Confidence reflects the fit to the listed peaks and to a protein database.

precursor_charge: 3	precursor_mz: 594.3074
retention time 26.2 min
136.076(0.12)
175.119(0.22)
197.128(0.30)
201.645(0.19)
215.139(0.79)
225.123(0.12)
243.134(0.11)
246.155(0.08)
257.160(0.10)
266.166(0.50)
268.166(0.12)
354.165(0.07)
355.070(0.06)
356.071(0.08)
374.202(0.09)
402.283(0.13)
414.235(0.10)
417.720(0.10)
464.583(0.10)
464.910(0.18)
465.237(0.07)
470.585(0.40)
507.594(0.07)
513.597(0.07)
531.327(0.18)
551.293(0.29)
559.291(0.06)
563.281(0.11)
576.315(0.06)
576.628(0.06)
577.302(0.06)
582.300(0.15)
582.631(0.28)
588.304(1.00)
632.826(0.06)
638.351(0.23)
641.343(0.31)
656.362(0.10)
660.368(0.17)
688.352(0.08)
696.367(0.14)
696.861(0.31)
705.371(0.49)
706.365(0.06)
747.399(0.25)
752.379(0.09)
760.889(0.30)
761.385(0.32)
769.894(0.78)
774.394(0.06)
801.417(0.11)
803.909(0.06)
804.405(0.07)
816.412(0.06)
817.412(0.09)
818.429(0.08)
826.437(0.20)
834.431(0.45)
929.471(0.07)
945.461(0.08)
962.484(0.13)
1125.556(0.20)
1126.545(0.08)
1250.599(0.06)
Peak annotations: y1+ = 175.12 | y2+ = 246.16 | y3+ = 402.28 | y3++ = 201.65 | y4+ = 531.33 | y4++ = 266.17 | y5+ = 660.37 | y6+ = 747.40 | y6++ = 374.20 | y7+ = 834.43 | y7++ = 417.72 | y8+ = 962.48 | y9+ = 1125.56 | y9++ = 563.28 | y10++ = 641.34 | y11++ = 705.37 | y11+++ = 470.59 | y12++ = 769.89 | y12+++ = 513.60 | y13++ = 826.44 | y13+++ = 551.29 | b2+ = 243.13 | b5+ = 656.36 | b10+ = 1250.60 | b13++ = 803.91 | y4-H2O++ = 257.16 | y7-NH3+ = 817.41 | y8-NH3+ = 945.46 | y10-NH3++ = 632.83 | y11-H2O++ = 696.37 | y11-NH3++ = 696.86 | y12-H2O++ = 760.89 | y12-NH3++ = 761.39 | b2-H2O+ = 225.12 | b3-H2O+ = 354.17 | b5-H2O+ = 638.35 | b6-H2O+ = 801.42 | b7-H2O+ = 929.47 | b7-H2O++ = 465.24 | a2+ = 215.14 | prec-H2O+++ = 588.30 | int EQK(me2) = 414.24 | int QK(me2)YQ = 576.32 | int EQK(me2)Y = 577.30 | imm(Y) = 136.08 | b13++ iso1 = 804.41
ID: ELEQK(me2)YQSSEEK(me2)AR - 90%
Mods: dimethylation on K5 and dimethylation on K12
Precursor error: +0.0 ppm
Explained intensity: 83%
Bond coverage: 13 of 13
Organism: Mus musculus

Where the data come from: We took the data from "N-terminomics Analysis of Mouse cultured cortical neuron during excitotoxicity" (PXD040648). Origin (species): Mus musculus. Sample conditions: strain: C57BL/6; material: primary cortical neurons (embryonic, 7 days in vitro); medium: neurobasal medium with B27; extract: N-terminal peptide enrichment (TAILS); fraction: fraction 2. enzyme=trypsin. MS instrument: LTQ Orbitrap | fragmentation: HCD.